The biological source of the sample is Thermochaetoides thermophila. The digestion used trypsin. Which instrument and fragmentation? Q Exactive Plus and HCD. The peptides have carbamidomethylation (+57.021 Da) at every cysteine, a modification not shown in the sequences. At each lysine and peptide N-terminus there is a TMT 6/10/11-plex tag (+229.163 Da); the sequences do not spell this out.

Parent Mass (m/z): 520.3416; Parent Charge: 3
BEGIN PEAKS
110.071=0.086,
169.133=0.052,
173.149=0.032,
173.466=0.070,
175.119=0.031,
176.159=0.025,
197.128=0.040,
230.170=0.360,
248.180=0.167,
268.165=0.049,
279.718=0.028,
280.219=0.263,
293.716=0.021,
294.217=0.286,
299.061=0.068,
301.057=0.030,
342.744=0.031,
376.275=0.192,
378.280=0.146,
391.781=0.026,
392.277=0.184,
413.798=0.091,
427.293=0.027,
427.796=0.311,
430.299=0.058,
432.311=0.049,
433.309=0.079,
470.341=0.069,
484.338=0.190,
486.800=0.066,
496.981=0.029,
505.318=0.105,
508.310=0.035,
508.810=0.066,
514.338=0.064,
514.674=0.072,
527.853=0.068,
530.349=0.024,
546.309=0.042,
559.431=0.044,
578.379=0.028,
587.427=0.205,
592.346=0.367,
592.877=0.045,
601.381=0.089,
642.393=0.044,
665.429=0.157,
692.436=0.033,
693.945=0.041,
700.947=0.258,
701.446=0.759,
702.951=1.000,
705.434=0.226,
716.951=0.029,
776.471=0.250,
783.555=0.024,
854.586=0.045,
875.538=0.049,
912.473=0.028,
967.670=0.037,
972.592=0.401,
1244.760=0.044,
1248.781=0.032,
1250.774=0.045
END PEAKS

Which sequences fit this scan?
KPVALSEK
Confidence: 99%

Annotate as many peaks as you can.
972.592 y7, 592.346 y3, 230.170 tag ion, 427.796 b4(2+), 294.217 b1(2+), 776.471 y5, 705.434 y4, 587.427 b1, 376.275 y1, 484.338 b5(2+), 392.277 b3(2+), 505.318 y2, 514.674 p-18(3+) iso1, 527.853 b6(2+), 486.800 y7(2+), 514.338 p-18(3+), 169.133 int PV-28, 875.538 y6, 268.165 int PVA, 854.586 b4, 559.431 a1, 197.128 int PV, 967.670 b5, 342.744 b2(2+), 783.555 b3

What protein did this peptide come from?
Sidoreflexin (CTHT_0022300, G0S425, Chaetomium thermophilum), residues 217 to 224.